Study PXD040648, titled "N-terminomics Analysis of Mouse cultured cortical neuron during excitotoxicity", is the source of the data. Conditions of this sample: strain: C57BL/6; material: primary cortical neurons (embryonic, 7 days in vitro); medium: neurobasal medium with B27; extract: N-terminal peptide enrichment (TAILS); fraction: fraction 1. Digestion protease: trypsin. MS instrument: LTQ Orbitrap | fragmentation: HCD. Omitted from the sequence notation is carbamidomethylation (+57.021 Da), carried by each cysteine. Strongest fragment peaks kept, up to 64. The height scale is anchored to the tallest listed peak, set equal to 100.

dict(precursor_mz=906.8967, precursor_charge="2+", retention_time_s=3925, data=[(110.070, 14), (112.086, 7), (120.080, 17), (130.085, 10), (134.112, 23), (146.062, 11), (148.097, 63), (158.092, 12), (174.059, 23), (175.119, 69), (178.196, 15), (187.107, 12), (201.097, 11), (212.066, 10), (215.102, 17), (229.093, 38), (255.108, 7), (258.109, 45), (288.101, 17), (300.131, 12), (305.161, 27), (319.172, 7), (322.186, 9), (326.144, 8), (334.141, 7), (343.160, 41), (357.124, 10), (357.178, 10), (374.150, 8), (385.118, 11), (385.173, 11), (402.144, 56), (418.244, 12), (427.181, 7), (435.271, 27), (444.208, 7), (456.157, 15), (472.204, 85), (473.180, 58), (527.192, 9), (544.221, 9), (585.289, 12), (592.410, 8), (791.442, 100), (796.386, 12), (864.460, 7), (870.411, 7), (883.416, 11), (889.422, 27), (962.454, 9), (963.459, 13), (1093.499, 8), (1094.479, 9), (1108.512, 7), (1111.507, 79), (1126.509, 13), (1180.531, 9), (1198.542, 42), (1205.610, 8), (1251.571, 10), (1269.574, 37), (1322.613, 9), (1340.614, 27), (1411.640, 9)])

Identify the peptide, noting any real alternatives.
(+42.01)-MNNAAASPMSTTTSSSGR
ID confidence: 0.99

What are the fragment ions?
imm(R-NH3) (112.09) | a1 (146.06) | y1-NH3 (158.09) | b1 (174.06) | y1 (175.12) | internal-NN-CO (201.10) | internal-NN (229.09) | b2 (288.10) | internal-NNA (300.13) | y3 (319.17) | a3 (374.15) | b3-NH3 (385.12) | b3 (402.14) | b4-NH3 (456.16) | b4 (473.18) | b5-NH3 (527.19) | b5 (544.22) | y8 (796.39) | y9 (883.42) | y11-H2O (1093.50) | y11-NH3 (1094.48) | y11 (1111.51) | y12-H2O (1180.53) | y12 (1198.54) | y13-H2O (1251.57) | y13 (1269.57) | y14-H2O (1322.61) | y14 (1340.61) | y15 (1411.64)

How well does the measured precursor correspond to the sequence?
The calculated m/z equals 906.8962; accordingly, the error equals +0.6 ppm.

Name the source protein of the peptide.
SPT3, SAGA and STAGA complex component (Supt3, B0QZW5), residues 1 to 18.